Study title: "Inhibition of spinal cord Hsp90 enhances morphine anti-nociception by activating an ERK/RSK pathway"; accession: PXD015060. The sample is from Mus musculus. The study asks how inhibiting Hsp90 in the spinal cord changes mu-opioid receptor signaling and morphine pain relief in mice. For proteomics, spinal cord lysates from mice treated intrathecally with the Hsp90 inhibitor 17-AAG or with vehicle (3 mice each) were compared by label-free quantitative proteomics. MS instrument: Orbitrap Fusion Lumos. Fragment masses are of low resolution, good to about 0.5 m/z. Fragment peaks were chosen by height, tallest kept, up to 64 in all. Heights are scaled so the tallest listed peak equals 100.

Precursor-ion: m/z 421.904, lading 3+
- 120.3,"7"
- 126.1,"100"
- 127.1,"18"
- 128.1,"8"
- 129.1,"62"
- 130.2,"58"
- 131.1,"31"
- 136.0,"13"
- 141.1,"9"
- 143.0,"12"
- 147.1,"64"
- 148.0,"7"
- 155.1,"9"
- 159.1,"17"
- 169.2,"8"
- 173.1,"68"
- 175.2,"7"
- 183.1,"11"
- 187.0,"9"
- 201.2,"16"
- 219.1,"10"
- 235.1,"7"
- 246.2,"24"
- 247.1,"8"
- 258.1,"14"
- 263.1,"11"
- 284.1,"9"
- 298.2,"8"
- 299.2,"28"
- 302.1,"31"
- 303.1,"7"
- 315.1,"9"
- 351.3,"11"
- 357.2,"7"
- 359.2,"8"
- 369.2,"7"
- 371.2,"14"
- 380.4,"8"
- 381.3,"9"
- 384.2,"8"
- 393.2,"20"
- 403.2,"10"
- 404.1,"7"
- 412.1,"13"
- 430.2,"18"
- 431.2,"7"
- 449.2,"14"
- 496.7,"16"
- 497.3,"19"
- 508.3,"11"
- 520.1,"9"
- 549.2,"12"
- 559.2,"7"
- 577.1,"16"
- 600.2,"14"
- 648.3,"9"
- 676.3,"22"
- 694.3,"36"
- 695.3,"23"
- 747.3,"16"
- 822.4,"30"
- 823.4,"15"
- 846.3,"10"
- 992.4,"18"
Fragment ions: 129.1 y1-H2O, 141.1 b2-H2O, 147.1 y1, 159.1 b2, 246.2 y2, 369.2 y9³⁺, 393.2 y3, 496.7 y8²⁺, 508.3 y4, 559.2 b10²⁺, 676.3 y6-H2O, 694.3 y6, 822.4 y7, 823.4 y7 M+1, 992.4 y8
Possible peptides: {"ASIK[Acetyl]KGEDFVK": "70%", "[Acetyl]-ASIKKGEDFVK": "20%", "ASIKK[Acetyl]GEDFVK": "10%"}
The fragments leave the site open.
Source protein: Malate dehydrogenase, mitochondrial (Mdh2, P08249)
Protein's organism: Mus musculus